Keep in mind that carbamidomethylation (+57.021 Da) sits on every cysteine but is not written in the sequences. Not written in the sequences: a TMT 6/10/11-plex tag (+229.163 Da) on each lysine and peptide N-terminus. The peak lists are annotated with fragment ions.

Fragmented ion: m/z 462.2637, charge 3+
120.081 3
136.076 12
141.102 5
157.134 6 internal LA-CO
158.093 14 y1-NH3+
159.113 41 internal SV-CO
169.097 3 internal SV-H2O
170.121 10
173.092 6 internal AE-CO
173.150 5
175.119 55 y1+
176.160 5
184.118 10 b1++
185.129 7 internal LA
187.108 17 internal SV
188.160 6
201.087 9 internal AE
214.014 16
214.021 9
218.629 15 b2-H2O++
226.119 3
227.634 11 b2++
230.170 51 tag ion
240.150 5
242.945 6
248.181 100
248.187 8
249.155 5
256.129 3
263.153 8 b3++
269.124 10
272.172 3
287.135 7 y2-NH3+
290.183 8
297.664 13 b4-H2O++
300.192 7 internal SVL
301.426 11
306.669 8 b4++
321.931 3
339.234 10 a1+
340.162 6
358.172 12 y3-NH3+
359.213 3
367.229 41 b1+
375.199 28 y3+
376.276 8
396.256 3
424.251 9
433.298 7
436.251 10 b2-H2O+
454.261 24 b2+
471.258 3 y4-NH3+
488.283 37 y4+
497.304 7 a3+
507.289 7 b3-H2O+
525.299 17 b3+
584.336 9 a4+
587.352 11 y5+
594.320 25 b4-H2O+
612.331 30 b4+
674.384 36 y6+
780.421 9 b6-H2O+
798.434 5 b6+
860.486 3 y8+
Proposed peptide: HSASVSVLAER
P(correct): 99%
Modifications: only the fixed ones
Chemical formula: C56[13C]4H102N17[15N]O19
Calculated monoisotopic mass: 1383.7673 Da
Intensity explained: 69%
Cleavages seen: 9 of 10
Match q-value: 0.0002
Taxon: Mus musculus
Observed mass: 1383.769 Da
Stretches of unproven order: A9-E10

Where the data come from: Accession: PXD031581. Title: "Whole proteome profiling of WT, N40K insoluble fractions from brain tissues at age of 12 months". Material from Mus musculus was analysed. Conditions of this sample: run type: fraction series; material: hippocampus; time: 12 months of age; extract: RIPA-insoluble fraction (8 M urea, 2% SDS); tmt mix: wild type and N40K transgenic; fraction: 36. The proteins were cleaved with trypsin. Fragmentation was carried out by HCD, with Q Exactive HF as the instrument.